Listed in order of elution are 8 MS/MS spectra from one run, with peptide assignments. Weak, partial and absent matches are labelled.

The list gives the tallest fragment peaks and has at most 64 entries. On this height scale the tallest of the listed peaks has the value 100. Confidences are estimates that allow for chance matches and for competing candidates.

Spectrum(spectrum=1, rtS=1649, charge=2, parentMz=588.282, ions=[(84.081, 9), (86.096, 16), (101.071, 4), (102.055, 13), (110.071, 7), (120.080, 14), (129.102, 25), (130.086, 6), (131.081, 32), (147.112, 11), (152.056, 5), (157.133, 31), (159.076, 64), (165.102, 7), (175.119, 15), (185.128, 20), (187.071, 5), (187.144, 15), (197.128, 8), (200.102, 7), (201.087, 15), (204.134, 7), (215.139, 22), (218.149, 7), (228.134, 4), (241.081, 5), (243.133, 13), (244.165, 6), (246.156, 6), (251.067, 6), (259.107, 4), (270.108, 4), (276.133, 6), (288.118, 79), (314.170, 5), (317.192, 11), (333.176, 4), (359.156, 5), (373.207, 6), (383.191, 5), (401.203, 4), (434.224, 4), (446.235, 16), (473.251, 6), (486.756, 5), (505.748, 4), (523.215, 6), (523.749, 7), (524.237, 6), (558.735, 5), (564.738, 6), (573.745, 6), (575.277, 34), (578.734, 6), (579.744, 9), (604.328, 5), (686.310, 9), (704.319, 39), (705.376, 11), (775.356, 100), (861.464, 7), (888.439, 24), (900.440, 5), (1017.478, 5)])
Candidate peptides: unassigned

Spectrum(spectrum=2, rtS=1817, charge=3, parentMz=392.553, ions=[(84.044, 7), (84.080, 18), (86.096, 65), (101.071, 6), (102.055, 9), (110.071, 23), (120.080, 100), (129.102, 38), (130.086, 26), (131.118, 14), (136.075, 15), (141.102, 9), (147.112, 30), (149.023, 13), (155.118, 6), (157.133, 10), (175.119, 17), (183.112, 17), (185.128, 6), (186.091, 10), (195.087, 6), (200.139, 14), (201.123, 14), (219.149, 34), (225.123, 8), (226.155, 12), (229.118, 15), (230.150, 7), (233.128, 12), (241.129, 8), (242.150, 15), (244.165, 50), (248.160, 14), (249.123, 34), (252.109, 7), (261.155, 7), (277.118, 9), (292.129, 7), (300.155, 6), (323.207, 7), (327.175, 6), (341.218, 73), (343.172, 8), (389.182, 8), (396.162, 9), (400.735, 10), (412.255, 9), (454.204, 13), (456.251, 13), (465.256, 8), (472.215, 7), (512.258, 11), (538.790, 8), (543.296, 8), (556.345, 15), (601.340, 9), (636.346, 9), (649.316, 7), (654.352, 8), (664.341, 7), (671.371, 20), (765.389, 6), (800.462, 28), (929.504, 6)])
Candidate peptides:
  VFEGERPLTK, probability 99%
Intensity explained: 42% | Order not fixed by the main ion series: G4-L8
Peaks accounted for: imm(E-H2O) (84.04), imm(K-NH3) (84.08), imm(L/I) (86.10), imm(E) (102.06), imm(F) (120.08), y1-H2O (129.10), y1-NH3 (130.09), y1 (147.11), a2 (219.15), y2-H2O (230.15), y2 (248.16), int(GER) (343.17), y7²⁺ (400.74), y8-H2O²⁺ (456.25), y8²⁺ (465.26), int(EGER) (472.22), y9²⁺ (538.79), y7 (800.46), y8 (929.50)

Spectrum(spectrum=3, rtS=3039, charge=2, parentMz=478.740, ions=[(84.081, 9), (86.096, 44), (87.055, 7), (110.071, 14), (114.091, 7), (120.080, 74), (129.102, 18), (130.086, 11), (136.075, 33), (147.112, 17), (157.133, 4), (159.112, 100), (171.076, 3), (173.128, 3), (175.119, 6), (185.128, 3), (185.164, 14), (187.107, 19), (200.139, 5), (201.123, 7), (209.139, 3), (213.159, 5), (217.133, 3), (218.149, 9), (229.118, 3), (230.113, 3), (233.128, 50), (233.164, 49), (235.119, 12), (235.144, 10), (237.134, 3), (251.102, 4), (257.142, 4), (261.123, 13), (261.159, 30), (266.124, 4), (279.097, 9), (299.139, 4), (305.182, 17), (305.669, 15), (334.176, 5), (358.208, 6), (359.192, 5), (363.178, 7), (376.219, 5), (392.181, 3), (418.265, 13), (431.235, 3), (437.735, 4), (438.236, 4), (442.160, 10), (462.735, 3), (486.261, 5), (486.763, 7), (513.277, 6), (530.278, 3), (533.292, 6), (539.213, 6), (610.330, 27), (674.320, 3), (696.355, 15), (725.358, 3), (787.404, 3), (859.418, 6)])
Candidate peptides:
  PYYDISAK, probability 99%
Intensity explained: 36% | Order not fixed by the main ion series: none
Peaks accounted for: imm(K-NH3) (84.08), imm(L/I) (86.10), y1-H2O (129.10), y1-NH3 (130.09), imm(Y) (136.08), y1 (147.11), y2-H2O (200.14), y2-NH3 (201.12), y2 (218.15), a2 (233.13), b2 (261.12), y3 (305.18), int(YDI) (392.18), y4 (418.27), int(YYD) (442.16), y5 (533.29), b4 (539.21), y6 (696.36), y7 (859.42)

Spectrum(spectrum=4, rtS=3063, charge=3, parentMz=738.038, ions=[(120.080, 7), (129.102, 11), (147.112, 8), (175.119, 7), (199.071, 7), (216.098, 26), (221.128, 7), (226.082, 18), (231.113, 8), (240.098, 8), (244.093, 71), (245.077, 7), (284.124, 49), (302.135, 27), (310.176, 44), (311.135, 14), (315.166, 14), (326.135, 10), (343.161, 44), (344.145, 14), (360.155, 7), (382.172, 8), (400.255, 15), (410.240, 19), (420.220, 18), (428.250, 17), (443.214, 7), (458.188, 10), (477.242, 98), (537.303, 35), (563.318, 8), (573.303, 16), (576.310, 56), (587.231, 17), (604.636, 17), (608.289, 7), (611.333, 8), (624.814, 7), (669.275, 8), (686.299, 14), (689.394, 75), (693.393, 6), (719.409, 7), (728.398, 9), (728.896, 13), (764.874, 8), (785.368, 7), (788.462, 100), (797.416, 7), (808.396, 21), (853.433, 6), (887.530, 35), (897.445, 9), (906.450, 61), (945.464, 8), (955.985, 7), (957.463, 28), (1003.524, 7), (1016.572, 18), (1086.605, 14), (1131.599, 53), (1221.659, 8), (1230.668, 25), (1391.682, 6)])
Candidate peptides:
  DSVVPLSHGFEVHSLSGSSE(+14.02)K, probability 35%
  anything else, probability 65%
Peaks accounted for: imm(F) (120.08), y1-H2O (129.10), y1 (147.11), b3-H2O (284.12), b3 (302.14), y6 (608.29), y17-H2O²⁺ (897.45), y17²⁺ (906.45), y9 (945.46), y18²⁺ (955.99)

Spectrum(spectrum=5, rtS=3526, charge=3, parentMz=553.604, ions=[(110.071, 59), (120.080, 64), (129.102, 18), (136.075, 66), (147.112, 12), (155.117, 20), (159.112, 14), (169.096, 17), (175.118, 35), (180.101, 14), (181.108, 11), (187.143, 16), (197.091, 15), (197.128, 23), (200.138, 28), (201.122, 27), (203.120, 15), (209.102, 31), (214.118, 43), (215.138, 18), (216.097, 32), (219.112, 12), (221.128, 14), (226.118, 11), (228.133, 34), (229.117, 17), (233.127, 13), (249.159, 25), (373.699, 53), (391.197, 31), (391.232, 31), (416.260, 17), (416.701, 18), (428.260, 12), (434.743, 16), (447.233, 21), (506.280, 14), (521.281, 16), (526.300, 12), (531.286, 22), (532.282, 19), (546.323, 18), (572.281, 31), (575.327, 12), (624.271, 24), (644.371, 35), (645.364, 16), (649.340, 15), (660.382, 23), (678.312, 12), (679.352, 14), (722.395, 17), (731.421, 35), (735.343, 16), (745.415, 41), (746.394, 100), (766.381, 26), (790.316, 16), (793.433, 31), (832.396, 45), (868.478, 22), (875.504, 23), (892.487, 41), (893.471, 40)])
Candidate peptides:
  HAATDYMHALQLMR at M+1, probability 65%
  anything else, probability 35%
Peaks accounted for: imm(H) (110.07), imm(Y) (136.08), y1 (175.12), a2 (181.11), b2 (209.10), y7²⁺ (434.74), y5 (660.38), y6 (731.42), b7 (790.32), y7 (868.48)

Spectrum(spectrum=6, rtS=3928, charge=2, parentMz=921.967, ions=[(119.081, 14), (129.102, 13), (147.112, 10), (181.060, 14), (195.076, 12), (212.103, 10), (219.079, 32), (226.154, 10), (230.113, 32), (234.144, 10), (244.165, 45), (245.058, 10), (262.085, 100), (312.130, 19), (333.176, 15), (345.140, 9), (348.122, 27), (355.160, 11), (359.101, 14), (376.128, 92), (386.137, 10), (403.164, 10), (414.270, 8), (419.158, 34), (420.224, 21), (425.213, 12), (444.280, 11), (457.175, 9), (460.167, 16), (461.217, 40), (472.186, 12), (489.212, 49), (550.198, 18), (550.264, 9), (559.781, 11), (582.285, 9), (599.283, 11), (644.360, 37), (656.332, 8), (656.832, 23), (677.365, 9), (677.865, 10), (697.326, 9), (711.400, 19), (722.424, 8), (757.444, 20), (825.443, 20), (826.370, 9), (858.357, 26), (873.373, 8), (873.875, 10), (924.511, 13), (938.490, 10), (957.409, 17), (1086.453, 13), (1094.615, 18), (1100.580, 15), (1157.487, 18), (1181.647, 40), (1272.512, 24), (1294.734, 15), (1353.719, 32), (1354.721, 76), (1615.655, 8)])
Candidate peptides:
  NM(+15.99)NLPGVEVDLPTIGEK at M+1, probability 99%
Intensity explained: 48% | Order not fixed by the main ion series: N1-M2, P5-V7, E8-D10, P12-I14, G15-E16
Peaks accounted for: y1-H2O (129.10), y1 (147.11), b2-NH3 (245.06), b2 (262.09), b3-CH4SO (312.13), y3 (333.18), b3-NH3 (359.10), b3 (376.13), b4-CH4SO (425.21), a4 (461.22), b4-NH3 (472.19), b4 (489.21), y6 (644.36), y13²⁺ (677.37), y13²⁺ iso1 (677.87), y7 (757.44), y10 (1100.58), y11-H2O (1181.65), y13 (1353.72), y13 iso1 (1354.72)

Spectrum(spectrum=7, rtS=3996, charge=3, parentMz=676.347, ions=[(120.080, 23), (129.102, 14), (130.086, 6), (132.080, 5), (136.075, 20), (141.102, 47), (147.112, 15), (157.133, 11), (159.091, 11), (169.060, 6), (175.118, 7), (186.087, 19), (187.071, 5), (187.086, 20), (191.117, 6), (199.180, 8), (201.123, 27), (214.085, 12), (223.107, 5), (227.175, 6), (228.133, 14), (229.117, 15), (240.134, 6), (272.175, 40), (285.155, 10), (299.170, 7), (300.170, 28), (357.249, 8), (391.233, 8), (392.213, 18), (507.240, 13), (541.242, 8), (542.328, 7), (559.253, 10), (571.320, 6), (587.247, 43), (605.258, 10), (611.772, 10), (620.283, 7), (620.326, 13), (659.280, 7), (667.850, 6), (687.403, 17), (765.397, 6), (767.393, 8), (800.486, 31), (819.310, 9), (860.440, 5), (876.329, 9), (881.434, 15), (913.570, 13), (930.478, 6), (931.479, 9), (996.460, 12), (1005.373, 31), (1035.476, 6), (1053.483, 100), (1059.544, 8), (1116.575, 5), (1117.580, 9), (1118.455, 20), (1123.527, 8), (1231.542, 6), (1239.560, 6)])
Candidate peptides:
  ANVAAGQQ(+0.98)GLSVAFDLATHR, probability 25%
  ANVAAGQ(+0.98)QGLSVAFDLATHR, probability 25%
  anything else, probability 50%
Peaks accounted for for the first candidate: imm(F) (120.08), b2-NH3 (169.06), y1 (175.12), b2 (186.09), b3 (285.16), y8 (930.48), y10 (1116.58)

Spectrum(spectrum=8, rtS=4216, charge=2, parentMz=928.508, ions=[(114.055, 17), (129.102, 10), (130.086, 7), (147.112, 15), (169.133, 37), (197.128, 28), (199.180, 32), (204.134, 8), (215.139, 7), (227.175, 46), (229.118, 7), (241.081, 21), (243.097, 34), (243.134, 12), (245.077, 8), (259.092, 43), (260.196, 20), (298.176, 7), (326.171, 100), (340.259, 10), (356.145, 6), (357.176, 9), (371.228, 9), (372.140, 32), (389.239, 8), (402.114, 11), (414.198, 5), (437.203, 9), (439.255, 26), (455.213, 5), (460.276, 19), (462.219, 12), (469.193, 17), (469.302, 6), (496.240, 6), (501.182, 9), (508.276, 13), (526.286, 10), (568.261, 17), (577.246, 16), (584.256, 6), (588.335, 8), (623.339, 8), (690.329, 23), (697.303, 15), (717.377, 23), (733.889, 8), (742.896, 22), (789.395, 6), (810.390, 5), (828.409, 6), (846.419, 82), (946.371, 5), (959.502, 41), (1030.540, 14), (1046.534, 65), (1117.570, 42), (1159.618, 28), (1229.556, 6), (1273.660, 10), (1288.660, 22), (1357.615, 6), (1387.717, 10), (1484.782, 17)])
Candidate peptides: unknown

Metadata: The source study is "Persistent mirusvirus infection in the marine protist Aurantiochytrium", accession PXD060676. Sample conditions: organism: Aurantiochytrium limacinum; strain: ATCC MYA-1381. The proteins were cleaved with trypsin. Fragmentation: HCD; instrument: Orbitrap Fusion Lumos.